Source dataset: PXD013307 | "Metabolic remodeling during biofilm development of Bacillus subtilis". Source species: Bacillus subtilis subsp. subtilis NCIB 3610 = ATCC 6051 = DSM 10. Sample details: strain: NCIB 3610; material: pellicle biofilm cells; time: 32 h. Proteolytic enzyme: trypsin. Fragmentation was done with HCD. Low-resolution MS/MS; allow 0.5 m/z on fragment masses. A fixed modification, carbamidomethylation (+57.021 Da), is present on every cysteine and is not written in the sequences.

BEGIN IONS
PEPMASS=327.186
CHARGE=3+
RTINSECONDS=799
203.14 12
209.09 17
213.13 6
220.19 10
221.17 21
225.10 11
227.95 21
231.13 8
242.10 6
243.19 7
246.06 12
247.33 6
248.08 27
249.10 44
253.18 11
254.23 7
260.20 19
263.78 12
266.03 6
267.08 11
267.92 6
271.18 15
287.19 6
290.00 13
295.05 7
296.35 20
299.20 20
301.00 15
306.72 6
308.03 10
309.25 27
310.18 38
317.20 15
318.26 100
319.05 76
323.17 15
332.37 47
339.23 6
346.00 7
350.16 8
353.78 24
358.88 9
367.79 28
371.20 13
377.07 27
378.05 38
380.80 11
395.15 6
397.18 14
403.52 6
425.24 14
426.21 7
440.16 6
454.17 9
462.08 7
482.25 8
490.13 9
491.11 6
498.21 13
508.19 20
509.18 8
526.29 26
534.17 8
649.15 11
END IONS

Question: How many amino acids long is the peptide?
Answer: 10 residues long.

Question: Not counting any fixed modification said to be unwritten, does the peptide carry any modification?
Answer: Nope.

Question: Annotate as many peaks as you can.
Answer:
332.37 → b7++
367.79 → b8++
526.29 → b6
299.20 → y3-H2O
317.20 → y3
271.18 → b3
425.24 → b5
263.78 → b6++
253.18 → b3-H2O
350.16 → b4-H2O
243.19 → a3
306.72 → y6++
213.13 → b5++

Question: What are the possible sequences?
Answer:
  GGRPGTHAVK (prob. 0.99)

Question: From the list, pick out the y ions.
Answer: y3 and y6.

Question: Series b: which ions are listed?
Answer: b3, b5, b6, b7 and b8.

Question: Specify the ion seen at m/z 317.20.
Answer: The ion observed at m/z 317.20 is y3. It represents the last 3 residues (AVK), charge 1+.

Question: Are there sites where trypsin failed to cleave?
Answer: Zero missed sites.